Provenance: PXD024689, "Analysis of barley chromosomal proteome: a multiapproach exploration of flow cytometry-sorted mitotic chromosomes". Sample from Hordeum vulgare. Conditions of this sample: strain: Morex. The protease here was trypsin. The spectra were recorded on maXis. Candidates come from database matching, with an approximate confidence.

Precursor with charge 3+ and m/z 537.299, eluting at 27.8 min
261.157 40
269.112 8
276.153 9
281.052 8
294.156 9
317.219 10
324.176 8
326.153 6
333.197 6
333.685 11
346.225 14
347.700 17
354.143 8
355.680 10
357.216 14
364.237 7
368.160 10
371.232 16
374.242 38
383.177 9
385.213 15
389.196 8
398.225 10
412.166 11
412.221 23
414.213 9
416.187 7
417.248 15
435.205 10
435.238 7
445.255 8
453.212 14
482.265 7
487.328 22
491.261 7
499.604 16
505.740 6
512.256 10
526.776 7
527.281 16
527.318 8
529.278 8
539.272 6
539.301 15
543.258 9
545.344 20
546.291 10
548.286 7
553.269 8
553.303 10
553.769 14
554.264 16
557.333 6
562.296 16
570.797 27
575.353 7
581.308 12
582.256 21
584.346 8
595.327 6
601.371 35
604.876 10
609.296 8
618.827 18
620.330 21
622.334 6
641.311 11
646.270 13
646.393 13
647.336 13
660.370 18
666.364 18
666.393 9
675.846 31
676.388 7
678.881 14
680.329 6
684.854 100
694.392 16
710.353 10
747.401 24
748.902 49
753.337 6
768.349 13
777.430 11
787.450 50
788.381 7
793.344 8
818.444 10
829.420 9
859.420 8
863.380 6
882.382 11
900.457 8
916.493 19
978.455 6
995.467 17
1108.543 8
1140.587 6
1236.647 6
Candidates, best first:
1. IKEVSHEWNLINK | 0.99
Modifications: none | Elemental formula: C73H116N20O21 | Matched intensity: 49% | Bond coverage: 11 of 12 | Protein match: Predicted protein (LOC123410525, F2CU34) | Protein positions: 253-265 | Protein's organism: Hordeum vulgare | Precursor neutral mass: 1608.875 Da | Order not fixed by the main ion series: N12-K13
Assignments: 261.16 (y2) | 347.70 (b6^2) | 354.14 (internal SHE) | 357.22 (y3-NH3) | 371.23 (b3) | 374.24 (y3) | 412.22 (b7^2) | 414.21 (internal WNL) | 453.21 (internal EVSH) | 487.33 (y4) | 499.60 (y12^3) | 527.28 (y8^2) | 543.26 (internal EWNL) | 553.77 (b9-NH3^2) | 557.33 (b5) | 570.80 (y9^2) | 584.35 (y5-NH3) | 601.37 (y5) | 618.83 (b10^2) | 620.33 (y10^2) | 666.36 (b11-H2O^2) | 666.39 (a6) | 675.85 (y11-H2O^2) | 676.39 (b6-H2O) | 684.85 (y11^2) | 694.39 (b6) | 748.90 (y12^2) | 787.45 (y6) | 916.49 (y7) | 1140.59 (y9) | 1236.65 (b10)